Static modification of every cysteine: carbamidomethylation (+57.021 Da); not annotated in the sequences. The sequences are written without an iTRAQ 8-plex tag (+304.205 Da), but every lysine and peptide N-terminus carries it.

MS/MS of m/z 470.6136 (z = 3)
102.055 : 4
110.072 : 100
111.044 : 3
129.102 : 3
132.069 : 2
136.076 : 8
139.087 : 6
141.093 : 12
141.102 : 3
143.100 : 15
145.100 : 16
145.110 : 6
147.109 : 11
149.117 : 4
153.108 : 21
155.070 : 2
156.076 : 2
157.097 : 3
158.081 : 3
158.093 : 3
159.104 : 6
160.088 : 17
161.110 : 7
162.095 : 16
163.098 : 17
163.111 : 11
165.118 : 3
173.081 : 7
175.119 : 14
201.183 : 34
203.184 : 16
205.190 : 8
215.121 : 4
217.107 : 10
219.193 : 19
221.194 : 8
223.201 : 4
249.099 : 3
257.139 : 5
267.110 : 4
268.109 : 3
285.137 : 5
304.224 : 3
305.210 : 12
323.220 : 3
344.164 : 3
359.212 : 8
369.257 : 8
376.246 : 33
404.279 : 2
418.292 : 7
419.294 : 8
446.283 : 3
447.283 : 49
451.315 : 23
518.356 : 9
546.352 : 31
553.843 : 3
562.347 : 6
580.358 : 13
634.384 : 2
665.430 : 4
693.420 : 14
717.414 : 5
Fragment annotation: y1 +K (451.315); y2 +E (580.358); y3 +H (717.414); y3^2+ (359.212); b1 +A (376.246); b2 +A (447.283); b3 +V (546.352); b4 +F (693.420); y2-H2O (562.347); a3 (518.356); E immonium (102.055); H immonium (110.072); cleaved tag (305.210)
Potential peptides:
  AAVFHEK	99%
Modified residues: only the fixed ones
Formula: C51[13C]14H104N16[15N]2O16
Intensity explained: 44%
Bond coverage: 6 of 6
Neutral mass: 1408.819 Da

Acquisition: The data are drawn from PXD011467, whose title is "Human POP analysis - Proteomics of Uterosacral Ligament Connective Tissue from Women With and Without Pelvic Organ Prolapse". This one is from Homo sapiens. The study looks for proteins that differ in uterosacral ligament connective tissue between women with pelvic organ prolapse and control women. Tissue from four prolapse patients and four controls was labelled with iTRAQ, and the labelled samples were pooled and analysed together; candidates were checked by western blot. The sample: material: uterosacral ligament connective tissue. Digestion of the proteins employed trypsin. Instrument used: Q Exactive.